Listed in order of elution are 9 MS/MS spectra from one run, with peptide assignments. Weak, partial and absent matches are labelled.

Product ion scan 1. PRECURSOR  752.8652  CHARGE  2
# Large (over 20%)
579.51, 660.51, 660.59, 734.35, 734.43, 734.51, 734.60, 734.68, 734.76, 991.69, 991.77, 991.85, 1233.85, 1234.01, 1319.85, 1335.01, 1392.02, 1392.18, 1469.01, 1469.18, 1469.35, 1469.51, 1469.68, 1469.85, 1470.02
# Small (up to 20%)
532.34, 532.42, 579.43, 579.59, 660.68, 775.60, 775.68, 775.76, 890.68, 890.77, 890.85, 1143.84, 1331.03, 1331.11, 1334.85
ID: IGTNQTDDKELDR - fairly confident, 90%
Molecular formula: C60H101N19O26
Calculated mass: 1503.7165 Da
Protein match: DNA-directed RNA polymerase subunit alpha (rpoA, Q6MSP9)
Residues whose order the peaks leave open: N4-Q5, E10-D12
Explained peaks:
* 1392.02 = y12
* 1335.01 = y11
* 991.77 = y8
* 660.51 = y5
* 1234.01 = y10
* 890.77 = y7
* 775.68 = y6
* 1331.11 = b12
* 532.42 = y4

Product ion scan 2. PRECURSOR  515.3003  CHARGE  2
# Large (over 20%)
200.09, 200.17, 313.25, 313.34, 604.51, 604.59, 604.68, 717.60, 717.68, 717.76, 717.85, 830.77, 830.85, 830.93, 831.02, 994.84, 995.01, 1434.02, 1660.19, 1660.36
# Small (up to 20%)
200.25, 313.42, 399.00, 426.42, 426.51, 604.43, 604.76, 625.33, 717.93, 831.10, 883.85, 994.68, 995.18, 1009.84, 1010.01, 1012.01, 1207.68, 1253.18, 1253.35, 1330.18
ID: AQIISEQIK - leaning, 75%
Explained peaks:
* 830.85 = y7
* 717.68 = y6
* 604.59 = y5
* 313.25 = b3
* 200.17 = b2
* 426.42 = b4
* 883.85 = b8

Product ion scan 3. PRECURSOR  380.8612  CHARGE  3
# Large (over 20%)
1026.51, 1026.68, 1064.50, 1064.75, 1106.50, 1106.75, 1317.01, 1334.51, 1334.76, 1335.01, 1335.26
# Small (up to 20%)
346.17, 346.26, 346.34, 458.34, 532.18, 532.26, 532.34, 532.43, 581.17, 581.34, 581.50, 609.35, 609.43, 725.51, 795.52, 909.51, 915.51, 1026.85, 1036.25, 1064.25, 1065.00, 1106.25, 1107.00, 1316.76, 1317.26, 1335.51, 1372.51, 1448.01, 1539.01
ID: NPHLFWNGR - tentative, 40%
Explained peaks:
* 1026.68 = y8
* 532.34 = y4
* 346.26 = y3
* 795.52 = b6
* 609.35 = b5
* 909.51 = b7

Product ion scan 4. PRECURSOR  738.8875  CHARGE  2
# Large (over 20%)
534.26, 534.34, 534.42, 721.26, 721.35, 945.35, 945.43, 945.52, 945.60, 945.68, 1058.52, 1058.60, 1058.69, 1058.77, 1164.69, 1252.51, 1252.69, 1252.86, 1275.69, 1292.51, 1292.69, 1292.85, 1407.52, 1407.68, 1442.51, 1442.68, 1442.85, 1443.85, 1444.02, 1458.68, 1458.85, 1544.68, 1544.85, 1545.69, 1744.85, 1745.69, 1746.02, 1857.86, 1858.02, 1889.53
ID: ALQNNEATLEFVK - tentative, 50%
Explained peaks:
* 1292.69 = y11
* 1164.69 = y10
* 1275.69 = y11-17

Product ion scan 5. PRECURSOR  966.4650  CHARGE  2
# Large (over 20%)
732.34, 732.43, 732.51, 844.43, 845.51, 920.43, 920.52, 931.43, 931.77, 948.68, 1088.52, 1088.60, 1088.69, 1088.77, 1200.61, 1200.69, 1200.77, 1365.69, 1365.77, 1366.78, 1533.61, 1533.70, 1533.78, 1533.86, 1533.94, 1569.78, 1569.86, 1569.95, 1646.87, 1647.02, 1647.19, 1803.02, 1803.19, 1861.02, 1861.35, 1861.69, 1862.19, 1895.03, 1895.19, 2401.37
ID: [+57.0215]-DLISDNEDQIQQITDK - doubtful, 35%
Explained peaks:
* 1533.86 = y13
* 1646.87 = y14
* 1569.86 = b13
* 732.43 = y6
* 1088.69 = y9
* 1200.61 = b10
* 845.51 = y7
* 844.43 = b7

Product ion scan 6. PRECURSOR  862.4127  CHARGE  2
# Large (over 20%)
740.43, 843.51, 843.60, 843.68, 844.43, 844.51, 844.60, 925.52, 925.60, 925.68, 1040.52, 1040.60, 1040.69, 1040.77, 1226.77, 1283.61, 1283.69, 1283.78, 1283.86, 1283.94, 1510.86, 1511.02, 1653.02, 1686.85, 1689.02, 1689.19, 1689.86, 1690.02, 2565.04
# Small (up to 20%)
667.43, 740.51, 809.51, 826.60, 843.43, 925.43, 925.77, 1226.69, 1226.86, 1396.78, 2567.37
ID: VNNIGWDGQFNQFGK - fairly confident, 90%
Molecular formula: C78H110N22O23
Calculated mass: 1722.8114 Da
Protein match: Membrane protein (TS59_0639, A0AAE2EHA5)
Residues whose order the peaks leave open: V1-N2, G8-Q9, F10-K15
Explained peaks:
* 1283.78 = y11
* 1040.69 = y9
* 925.60 = y8
* 1510.86 = y13
* 1226.77 = y10
* 740.43 = y6
* 667.43 = b6-17
* 1396.78 = y12

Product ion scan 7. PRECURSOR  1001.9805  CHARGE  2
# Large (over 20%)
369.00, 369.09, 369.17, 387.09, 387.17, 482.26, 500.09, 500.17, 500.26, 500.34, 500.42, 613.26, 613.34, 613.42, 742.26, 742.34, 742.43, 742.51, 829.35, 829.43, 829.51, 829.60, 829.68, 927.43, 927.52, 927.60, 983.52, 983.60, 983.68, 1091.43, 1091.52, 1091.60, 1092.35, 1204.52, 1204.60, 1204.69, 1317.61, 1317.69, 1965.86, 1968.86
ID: NSLN[+0.9840]QQLIENNFYYNK - doubtful, 20%; alternatively NSLNQ[+0.9840]QLIENNFYYNK - doubtful, 20%; alternatively NSLNQQ[+0.9840]LIENNFYYNK - doubtful, 15%
Explained peaks for the leading candidate:
* 1091.52 = y8
* 1204.60 = y9
* 1317.61 = y10

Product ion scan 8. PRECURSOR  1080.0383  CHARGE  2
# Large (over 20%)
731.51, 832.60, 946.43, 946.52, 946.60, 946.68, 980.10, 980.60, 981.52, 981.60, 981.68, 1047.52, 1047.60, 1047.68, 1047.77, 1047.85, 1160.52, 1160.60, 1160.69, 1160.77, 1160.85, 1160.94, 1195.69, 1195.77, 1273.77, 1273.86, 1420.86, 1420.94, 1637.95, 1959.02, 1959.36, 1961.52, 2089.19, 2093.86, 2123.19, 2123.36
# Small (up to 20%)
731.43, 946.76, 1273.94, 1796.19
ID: VTYGTGC[+57.0215]FILTNTGE[+57.0215]EIVK - doubtful, 35%; alternatively VTYGTGC[+57.0215]FILTNTGEE[+57.0215]IVK - doubtful, 35%
Explained peaks for the leading candidate:
* 1160.77 = y10
* 1047.68 = y9
* 946.60 = y8
* 1959.36 = y17
* 1273.86 = y11
* 1195.77 = b11-18
* 980.10 = y17^2+
* 1420.86 = y12
* 731.51 = y6
* 832.60 = y7
* 1637.95 = y14
* 1796.19 = y16

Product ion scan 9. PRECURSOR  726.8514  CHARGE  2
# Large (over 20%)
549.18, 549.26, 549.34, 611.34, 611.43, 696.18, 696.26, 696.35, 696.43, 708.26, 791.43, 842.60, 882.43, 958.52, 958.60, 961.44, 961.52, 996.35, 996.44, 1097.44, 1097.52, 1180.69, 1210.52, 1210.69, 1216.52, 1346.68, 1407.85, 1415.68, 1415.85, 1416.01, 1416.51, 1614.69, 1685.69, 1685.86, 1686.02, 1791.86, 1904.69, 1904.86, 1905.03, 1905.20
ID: LELTNWFGC[+57.0215]QGK - fairly confident, 90%
Molecular formula: C65H97N17O19S
Calculated mass: 1451.6867 Da
Protein match: Fructose-1,6-bisphosphate aldolase, class II (fba, A0AAE2JTJ6)
Residues whose order the peaks leave open: L1-E2, C9-K12
Explained peaks:
* 1210.52 = y10
* 696.35 = y6
* 961.52 = b8
* 549.26 = y5
* 882.43 = y7
* 1097.52 = y9
* 996.35 = y8

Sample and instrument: Species listed for the study: Mycoplasmoides genitalium G37 and Mycoplasma mycoides subsp. capri str. GM12. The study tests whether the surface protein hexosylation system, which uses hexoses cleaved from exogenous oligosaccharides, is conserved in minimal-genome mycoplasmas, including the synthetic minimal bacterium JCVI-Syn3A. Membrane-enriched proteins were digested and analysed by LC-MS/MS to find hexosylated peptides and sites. Cleaved with trypsin. Spectra were acquired on LTQ Orbitrap Velos Pro. MS2 resolution: low (0.5 m/z tolerance).